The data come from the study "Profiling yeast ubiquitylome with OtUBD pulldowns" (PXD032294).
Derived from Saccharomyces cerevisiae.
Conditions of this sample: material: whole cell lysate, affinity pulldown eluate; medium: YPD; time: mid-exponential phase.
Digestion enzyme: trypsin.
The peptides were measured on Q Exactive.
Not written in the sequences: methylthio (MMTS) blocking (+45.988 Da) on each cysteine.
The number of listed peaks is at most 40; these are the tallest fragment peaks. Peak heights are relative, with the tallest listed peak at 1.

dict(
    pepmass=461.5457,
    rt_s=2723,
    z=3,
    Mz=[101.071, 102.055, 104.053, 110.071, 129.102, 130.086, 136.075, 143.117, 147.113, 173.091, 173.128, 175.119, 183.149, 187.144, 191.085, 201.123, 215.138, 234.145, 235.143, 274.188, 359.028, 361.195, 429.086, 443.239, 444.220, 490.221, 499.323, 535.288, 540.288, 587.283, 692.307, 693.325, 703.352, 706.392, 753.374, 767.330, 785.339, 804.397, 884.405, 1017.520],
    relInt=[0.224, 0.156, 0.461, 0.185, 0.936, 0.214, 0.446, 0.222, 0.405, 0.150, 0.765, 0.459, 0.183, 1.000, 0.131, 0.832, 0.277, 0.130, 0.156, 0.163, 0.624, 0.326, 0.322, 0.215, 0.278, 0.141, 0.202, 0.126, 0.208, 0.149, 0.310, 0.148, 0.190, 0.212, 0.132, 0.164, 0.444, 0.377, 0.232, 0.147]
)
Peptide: MSM[+15.9949]NVTYHEVR, moderate, 75%; or M[+15.9949]SMNVTYHEVR, very low, 25%
These differ only in where the modification sits.
Observed mass: 1381.615 Da
Fragment ions (top candidate): 104.053 = imm. M; 175.119 = y1; 136.075 = imm. Y; 804.397 = y6; 443.239 = y7-H2O++; 540.288 = y4; 703.352 = y5; 110.071 = imm. H; 274.188 = y2; 102.055 = imm. E; 1017.520 = y8; 191.085 = a2